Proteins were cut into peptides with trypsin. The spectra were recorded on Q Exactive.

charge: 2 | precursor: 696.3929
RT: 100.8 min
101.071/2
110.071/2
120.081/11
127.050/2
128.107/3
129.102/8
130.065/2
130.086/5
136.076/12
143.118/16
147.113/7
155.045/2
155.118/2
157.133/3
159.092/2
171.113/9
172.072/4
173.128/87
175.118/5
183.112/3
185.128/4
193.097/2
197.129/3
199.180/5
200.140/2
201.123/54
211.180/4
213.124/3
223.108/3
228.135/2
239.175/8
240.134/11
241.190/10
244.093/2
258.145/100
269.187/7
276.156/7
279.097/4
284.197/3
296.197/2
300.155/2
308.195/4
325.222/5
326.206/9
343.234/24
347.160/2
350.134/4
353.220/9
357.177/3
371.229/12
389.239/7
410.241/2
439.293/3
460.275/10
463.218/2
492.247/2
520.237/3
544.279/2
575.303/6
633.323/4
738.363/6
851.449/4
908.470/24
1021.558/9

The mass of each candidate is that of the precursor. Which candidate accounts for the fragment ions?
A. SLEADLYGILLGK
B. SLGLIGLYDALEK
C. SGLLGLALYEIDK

Answer: B
The matched b and y ions number 2 for A, 12 for B and 5 for C.

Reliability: 99%
Fragment matches: 129.102: y1-H2O | 130.086: y1-NH3 | 136.076: immonium Y | 143.118: int(LG-CO) | 147.113: y1 | 157.133: int(AL-CO) | 171.113: int(LG) | 173.128: a2 | 183.112: b2-H2O | 185.128: int(AL) | 201.123: b2 | 240.134: b3-H2O | 258.145: b3 | 276.156: y2 | 279.097: int(YD) | 284.197: int(LGL) | 300.155: int(DAL) | 343.234: a4 | 350.134: int(YDA) | 353.220: b4-H2O | 371.229: b4 | 389.239: y3 | 460.275: y4 | 463.218: int(LYDA) | 575.303: y5 | 738.363: y6 | 851.449: y7 | 908.470: y8 | 1021.558: y9